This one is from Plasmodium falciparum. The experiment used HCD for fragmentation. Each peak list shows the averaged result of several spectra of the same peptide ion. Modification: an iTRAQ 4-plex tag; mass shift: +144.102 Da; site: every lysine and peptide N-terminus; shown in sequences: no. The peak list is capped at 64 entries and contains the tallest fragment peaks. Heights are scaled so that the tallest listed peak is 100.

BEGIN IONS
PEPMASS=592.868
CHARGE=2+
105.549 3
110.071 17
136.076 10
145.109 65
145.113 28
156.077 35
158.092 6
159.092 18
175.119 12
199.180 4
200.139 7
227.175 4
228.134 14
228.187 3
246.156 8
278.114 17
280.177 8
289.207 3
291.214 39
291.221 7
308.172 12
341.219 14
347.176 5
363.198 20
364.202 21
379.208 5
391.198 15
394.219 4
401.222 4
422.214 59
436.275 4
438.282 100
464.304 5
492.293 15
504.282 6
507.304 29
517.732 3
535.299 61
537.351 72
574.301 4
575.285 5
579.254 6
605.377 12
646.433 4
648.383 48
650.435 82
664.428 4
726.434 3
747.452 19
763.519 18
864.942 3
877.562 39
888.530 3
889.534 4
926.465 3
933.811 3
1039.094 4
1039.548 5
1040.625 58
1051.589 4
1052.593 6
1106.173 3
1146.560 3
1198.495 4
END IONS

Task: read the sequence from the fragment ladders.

From precursor m/z 592.868 and charge 2+, the neutral mass comes to 1183.721 Da.

y ions, from the C-terminus, starting at water plus a proton (19.018):
y1 291.214: +272.196 = K(+144.10)
y2 438.282: +147.068 = F
y3 537.351: +99.069 = V
y4 650.435: +113.084 = L/I
y5 763.519: +113.084 = L/I
y6 877.562: +114.043 = N
MH+ minus the last y ion: 307.17 = Y with the terminal +144.10

Take a proton (1.007) as the start and read the b series from the N-terminus:
b1 308.172: +307.165 = Y with the terminal +144.10
b2 422.214: +114.042 = N
b3 535.299: +113.085 = L/I
b4 648.383: +113.084 = L/I
b5 747.452: +99.069 = V
How far from the last b ion to MH+ minus water? 419.27 = a gap consistent with F + K(+144.10)

This spectrum was matched to YNILVFK, which has a computed mass of 1183.721 Da. The masses do not tell L from I, so that choice is not read from the ladders.

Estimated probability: 0.99
Explained peaks:
mz,ion
136.076,Imm-Y
145.109,intact tag
199.180,int(IL-28)
200.139,int(NI-28)
227.175,int(IL)
228.134,int(NI)
280.177,a1
291.214,y1
308.172,b1
341.219,int(NIL)
394.219,a2
422.214,b2
438.282,y2
507.304,a3
535.299,b3
537.351,y3
648.383,b4
650.435,y4
747.452,b5
763.519,y5
877.562,y6